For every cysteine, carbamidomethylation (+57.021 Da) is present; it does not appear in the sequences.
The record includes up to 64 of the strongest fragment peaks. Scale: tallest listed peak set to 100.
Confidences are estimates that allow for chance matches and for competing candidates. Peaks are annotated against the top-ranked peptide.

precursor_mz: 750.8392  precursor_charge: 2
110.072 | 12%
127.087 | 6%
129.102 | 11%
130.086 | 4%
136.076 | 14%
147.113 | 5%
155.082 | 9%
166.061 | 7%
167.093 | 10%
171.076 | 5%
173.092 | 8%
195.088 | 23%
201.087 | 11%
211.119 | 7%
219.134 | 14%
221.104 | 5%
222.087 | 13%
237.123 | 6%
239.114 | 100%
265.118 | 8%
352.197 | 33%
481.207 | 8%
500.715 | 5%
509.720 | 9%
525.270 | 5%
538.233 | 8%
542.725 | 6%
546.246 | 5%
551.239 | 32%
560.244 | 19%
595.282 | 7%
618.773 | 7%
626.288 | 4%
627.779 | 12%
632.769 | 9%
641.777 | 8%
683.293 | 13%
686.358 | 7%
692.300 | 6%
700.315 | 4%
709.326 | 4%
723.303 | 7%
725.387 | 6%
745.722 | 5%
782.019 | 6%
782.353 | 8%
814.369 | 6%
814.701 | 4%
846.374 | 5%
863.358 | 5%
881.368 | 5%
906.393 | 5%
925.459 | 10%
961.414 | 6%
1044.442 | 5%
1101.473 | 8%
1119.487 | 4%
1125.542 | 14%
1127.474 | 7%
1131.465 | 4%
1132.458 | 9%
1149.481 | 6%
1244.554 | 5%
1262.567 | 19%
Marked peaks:
mz,ion
219.134,y2 +TV
906.393,y8
1149.481,y10 +QD
1262.567,y11 +I
700.315,y12 2+ +H
239.114,b2 +TH
352.197,b3 +I
595.282,b5 +QD
709.326,b6 +N
961.414,b8 +HD
481.207,b8 2+
509.720,b9 2+ +G
1119.487,b10 +T
560.244,b10 2+
641.777,b11 2+ +Y
692.300,b12 2+ +T
1131.465,y10-H2O
1132.458,y10-NH3
1244.554,y11-H2O
221.104,b2-H2O
500.715,b9-H2O 2+
1101.473,b10-H2O
551.239,b10-H2O 2+
632.769,b11-H2O 2+
683.293,b12-H2O 2+
211.119,a2
237.123,int TY-CO
265.118,int TY
110.072,imm H
136.076,imm Y
Proposed sequence: THIQDNHDGTYTV
How sure: firm
PTMs: none
Elemental formula: C63H93N19O24
Calculated mass: 1499.6641 Da
Precursor mass error: -0.2 ppm
Taxon: Homo sapiens
Precursor neutral mass: 1499.664 Da
Order taken from the database: Q4-D5, H7-D8

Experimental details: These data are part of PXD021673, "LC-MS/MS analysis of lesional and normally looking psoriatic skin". Origin (species): Homo sapiens. Recorded for this sample: material: healthy skin; clinical group: healthy volunteer. Digestion of the proteins employed trypsin. Instrument = Q Exactive; fragmentation = HCD.